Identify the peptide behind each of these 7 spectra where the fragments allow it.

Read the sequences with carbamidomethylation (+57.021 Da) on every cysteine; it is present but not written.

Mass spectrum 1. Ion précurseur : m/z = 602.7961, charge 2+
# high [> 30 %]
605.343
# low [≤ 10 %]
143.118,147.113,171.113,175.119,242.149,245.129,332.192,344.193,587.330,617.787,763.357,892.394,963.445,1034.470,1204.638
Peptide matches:
#1 AVAAEAQ(deam)DTATR [medium]
Observed mass: 1203.578 Da
Marked peaks: 763.357 [y7], 1034.470 [y10], 892.394 [y8], 171.113 [b2], 175.119 [y1], 143.118 [a2], 963.445 [y9], 242.149 [b3]

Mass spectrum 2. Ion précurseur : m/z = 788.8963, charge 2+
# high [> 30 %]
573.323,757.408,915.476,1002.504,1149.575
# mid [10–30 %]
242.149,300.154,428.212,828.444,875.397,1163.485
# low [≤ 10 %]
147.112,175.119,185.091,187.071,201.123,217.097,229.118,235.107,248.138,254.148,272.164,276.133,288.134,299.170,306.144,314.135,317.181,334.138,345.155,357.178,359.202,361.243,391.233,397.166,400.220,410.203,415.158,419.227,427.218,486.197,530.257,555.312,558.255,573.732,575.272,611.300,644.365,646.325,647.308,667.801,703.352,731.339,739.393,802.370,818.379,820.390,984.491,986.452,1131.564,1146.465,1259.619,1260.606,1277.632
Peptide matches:
#1 ADLQFSSAP(ox)APDTLK [fairly high]
Elemental formula: C69H109N17O25
Intensity explained: 82%
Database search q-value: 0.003
Observed mass: 1575.778 Da
Marked peaks: 757.408 [y7], 1002.504 [y10], 1149.575 [y11], 573.323 [y5], 915.476 [y9], 828.444 [y8], 242.149 [internal LQ], 300.154 [b3], 428.212 [b4], 1259.619 [y12-H2O], 361.243 [y3], 1260.606 [y12-NH3], 1131.564 [y11-H2O], 802.370 [b8-H2O], 986.452 [b10-H2O], 217.097 [internal FS-H2O], 357.178 [internal DLQ], 314.135 [internal PDT], 611.300 [internal P(ox)APDTL], 558.255 [b5-NH3], 410.203 [b4-H2O], 427.218 [internal PDTL], 739.393 [y7-H2O], 187.071 [b2], 276.133 [internal QF], 147.112 [y1], 1277.632 [y12], 235.107 [internal FS], 248.138 [internal QF-CO], 201.123 [internal DL-CO], 229.118 [internal DL], 731.339 [b7-H2O], 185.091 [internal AP(ox)], 400.220 [a4], 555.312 [y5-H2O], 644.365 [y6], 984.491 [y10-H2O]

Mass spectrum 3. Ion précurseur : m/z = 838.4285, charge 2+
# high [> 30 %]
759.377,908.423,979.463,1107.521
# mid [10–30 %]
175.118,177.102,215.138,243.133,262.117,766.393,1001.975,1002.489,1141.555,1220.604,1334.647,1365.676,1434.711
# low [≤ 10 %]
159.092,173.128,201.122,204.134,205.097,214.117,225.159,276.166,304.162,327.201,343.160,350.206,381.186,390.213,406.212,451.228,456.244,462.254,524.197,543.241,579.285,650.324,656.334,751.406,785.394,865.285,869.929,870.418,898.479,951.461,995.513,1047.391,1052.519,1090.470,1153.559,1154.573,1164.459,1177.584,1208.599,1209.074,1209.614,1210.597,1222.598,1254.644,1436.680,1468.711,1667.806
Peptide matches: unidentified
Observed mass: 1674.842 Da

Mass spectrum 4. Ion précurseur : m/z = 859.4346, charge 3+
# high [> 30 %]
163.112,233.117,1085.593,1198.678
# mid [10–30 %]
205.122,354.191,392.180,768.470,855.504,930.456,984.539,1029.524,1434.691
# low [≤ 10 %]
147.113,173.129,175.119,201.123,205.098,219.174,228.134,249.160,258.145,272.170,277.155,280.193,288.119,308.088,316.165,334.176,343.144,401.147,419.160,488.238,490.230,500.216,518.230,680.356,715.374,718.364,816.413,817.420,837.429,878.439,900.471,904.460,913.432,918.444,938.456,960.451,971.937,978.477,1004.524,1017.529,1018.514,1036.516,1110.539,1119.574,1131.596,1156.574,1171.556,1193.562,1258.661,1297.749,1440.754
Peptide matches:
#1 YLDIPK(me)M(ox)LDAEDIVNTARPDEK [low]
#2 YLDIPKM(ox)LD(me)AEDIVNTARPDEK [very low]
#3 YLDIP(ox)K(me)MLDAEDIVNTARPDEK [very low]
The fragments leave the site open.
Observed mass: 2575.282 Da
Marked peaks, taking the likeliest candidate: 930.456 [y8], 1029.524 [y9], 392.180 [b3], 1434.691 [b12], 249.160 [a2], 1119.574 [b9], 1004.524 [y18-CH4SO++], 816.413 [y7], 715.374 [y6], 277.155 [b2], 488.238 [y4], 258.145 [y2-H2O], 147.113 [y1], 1036.516 [y18++], 913.432 [y8-NH3]

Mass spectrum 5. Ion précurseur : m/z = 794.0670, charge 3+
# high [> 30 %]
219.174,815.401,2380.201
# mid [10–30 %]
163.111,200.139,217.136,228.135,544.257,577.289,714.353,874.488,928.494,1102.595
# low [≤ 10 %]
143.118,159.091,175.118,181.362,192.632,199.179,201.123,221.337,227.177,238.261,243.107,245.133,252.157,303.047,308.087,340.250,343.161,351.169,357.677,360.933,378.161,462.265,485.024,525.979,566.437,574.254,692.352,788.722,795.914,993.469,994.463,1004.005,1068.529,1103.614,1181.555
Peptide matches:
#1 MLEEIMK(me)YEASILTHDSSIR [very low]
#2 MLEE(me)IMKYEASILTHDSSIR [very low]
#3 MLEEIMKYE(me)ASILTHDSSIR [very low]
The fragments leave the site open.
Observed mass: 2379.179 Da
Marked peaks, taking the likeliest candidate: 815.401 [y7], 714.353 [y6], 577.289 [y5], 928.494 [y8], 217.136 [a2], 1004.005 [y17++], 357.677 [y6++], 994.463 [b17-H2O++], 1068.529 [y18++], 462.265 [y4], 1181.555 [b9], 175.118 [y1], 245.133 [b2]

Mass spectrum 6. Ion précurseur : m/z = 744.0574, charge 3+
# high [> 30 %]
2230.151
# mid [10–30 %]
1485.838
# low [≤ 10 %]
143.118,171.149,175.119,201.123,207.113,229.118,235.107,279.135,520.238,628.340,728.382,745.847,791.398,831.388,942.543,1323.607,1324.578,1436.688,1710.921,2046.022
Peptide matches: no peptide assigned
Observed mass: 2229.150 Da

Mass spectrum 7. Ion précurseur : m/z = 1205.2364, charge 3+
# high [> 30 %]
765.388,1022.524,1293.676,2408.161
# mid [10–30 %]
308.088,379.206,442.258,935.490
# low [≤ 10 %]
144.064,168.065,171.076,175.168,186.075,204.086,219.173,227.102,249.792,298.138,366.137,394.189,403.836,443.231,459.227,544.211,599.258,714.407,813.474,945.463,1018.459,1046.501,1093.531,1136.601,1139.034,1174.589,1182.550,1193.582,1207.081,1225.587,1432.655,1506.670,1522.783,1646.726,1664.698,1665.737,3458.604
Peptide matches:
#1 E(me)VTK(me)EVVTSEDGSDCPEAMDLGTLSGIGTLDGFR [very low]
#2 EVTK(me)E(me)VVTSEDGSDCPEAMDLGTLSGIGTLDGFR [very low]
#3 E(me)VTKE(me)VVTSEDGSDCPEAMDLGTLSGIGTLDGFR [very low]
The fragments leave the site open.
Observed mass: 3612.687 Da
Marked peaks, taking the likeliest candidate: 1022.524 [y10], 765.388 [y7], 1293.676 [y13], 935.490 [y9], 379.206 [y3], 813.474 [b7], 1646.726 [b32++], 1046.501 [y20-H2O++], 714.407 [b6], 298.138 [internal PEA]

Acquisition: The sample analysed here came from Homo sapiens. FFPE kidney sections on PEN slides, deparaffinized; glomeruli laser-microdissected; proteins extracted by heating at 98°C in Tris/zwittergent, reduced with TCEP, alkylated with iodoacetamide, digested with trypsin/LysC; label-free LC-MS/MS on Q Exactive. Digest: trypsin. Instrument = Q Exactive.